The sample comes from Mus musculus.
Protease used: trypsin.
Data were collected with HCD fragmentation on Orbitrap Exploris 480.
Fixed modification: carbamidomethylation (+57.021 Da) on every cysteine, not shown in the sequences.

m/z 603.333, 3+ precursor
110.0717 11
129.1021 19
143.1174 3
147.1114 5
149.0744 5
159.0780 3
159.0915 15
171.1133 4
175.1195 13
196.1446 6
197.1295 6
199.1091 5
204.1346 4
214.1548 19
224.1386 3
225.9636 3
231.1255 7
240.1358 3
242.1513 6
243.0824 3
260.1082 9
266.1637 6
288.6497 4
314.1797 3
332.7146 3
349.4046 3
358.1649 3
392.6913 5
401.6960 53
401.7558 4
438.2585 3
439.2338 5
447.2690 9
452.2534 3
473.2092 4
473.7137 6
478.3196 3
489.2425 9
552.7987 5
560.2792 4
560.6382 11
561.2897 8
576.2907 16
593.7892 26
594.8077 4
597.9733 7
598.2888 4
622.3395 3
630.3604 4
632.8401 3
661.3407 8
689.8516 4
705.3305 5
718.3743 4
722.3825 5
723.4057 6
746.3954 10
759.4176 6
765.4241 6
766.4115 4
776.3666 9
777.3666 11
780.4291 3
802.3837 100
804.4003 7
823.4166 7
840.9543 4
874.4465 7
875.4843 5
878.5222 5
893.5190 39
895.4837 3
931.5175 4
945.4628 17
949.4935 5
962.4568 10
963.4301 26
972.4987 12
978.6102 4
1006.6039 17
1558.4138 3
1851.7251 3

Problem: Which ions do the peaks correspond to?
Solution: y1 +R = 175.1195; y3 +TY = 439.2338; y4 +H = 576.2907; y4(2+) = 288.6497; y5 +E = 705.3305; y6 +P = 802.3837; y6(2+) = 401.6960; y8 +GI = 972.4987; y13(2+) = 722.3825; y15(3+) +HV = 560.6382; b2 +KH = 266.1637; b4 +VL = 478.3196; b7 +SGT = 723.4057; b9 +LG = 893.5190; b9(2+) = 447.2690; b10 +I = 1006.6039; y6-H2O(2+) = 392.6913; b9-H2O(2+) = 438.2585; a10 = 978.6102; internal-LG-CO = 143.1174; internal-GT = 159.0780; internal-LG = 171.1133; immonium H = 110.0717

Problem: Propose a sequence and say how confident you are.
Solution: KHVLSGTLGIPEHTYR
Assignment confidence: 99%